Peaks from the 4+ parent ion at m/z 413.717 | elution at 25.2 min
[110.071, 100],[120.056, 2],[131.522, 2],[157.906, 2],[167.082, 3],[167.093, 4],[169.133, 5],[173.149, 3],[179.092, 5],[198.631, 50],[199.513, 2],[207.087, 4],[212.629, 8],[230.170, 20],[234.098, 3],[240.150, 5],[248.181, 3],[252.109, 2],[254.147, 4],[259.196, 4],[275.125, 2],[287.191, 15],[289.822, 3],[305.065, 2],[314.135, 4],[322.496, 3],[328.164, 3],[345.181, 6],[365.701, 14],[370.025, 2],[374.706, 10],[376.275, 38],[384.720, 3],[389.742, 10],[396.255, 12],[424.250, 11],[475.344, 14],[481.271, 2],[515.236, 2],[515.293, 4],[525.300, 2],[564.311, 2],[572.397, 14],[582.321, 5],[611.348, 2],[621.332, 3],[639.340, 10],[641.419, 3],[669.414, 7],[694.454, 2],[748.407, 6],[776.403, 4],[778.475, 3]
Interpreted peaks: 110.071 is H immonium, 212.629 is b2^2, 230.170 is cleaved tag, 252.109 is internal GGH, 254.147 is b3-18^2, 259.196 is a1, 275.125 is internal HH, 287.191 is b1, 305.065 is internal HS[+79.9663], 376.275 is y1, 389.742 is y5-98^2, 396.255 is a2, 424.250 is b2, 475.344 is y2, 515.293 is y8-98^2, 525.300 is b3, 564.311 is b4-18, 572.397 is y3, 582.321 is b4, 611.348 is a5, 621.332 is b5-18, 639.340 is b5, 641.419 is y4-98, 748.407 is a6, 776.403 is b6, 778.475 is y5-98
Match: [+229.1629]-GHTGGHHS[+79.9663]PVK[+229.1629] (confidence 0.99)
Explained intensity: 66%
Species: Homo sapiens
Stretches of unproven order: H7-S8

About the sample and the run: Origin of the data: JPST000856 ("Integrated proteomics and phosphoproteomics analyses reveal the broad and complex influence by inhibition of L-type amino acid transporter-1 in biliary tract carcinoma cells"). Taxon: Homo sapiens. The proteins were cleaved with trypsin. The mass spectrometer was Q Exactive.